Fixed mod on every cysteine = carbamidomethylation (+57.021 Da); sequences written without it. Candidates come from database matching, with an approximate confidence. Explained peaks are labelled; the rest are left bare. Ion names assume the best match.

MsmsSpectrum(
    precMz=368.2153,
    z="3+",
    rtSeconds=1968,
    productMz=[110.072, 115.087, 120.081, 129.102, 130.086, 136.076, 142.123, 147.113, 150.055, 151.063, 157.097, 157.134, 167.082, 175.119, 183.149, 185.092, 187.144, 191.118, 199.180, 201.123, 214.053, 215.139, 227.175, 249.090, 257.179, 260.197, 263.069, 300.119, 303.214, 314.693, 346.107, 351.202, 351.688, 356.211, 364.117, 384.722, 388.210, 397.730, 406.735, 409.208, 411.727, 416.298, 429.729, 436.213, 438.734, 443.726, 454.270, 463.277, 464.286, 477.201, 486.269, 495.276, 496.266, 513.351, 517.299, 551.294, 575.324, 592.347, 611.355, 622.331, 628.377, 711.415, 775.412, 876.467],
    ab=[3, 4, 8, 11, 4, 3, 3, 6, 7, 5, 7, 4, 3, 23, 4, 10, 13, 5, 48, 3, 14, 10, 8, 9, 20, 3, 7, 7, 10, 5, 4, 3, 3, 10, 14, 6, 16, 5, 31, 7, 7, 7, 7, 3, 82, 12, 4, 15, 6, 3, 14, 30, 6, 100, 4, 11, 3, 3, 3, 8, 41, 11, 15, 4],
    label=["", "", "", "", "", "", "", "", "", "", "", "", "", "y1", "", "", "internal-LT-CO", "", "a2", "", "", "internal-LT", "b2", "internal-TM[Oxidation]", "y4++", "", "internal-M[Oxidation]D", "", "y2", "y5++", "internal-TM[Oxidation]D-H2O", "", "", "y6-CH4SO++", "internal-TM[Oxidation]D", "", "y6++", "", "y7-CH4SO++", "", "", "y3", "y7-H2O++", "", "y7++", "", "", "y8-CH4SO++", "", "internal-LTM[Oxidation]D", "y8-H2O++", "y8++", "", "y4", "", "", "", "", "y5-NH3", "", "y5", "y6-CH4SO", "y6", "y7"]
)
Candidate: LLTM[Oxidation]DPIKR
Reliability: confident, 99%
Modifications: oxidation on M4 | Formula: C48H87N13O14S | Theoretical neutral mass: 1101.6216 Da | Precursor error: +2.2 ppm | Share of listed intensity explained: 73% | Backbone bonds with an ion: 8 of 8 | Species: Homo sapiens | Measured neutral mass: 1101.624 Da | Order not fixed by the main ion series: none

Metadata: In terms of species, the sample is from Homo sapiens. Proteolysis was carried out with trypsin. The spectra were recorded with HCD fragmentation.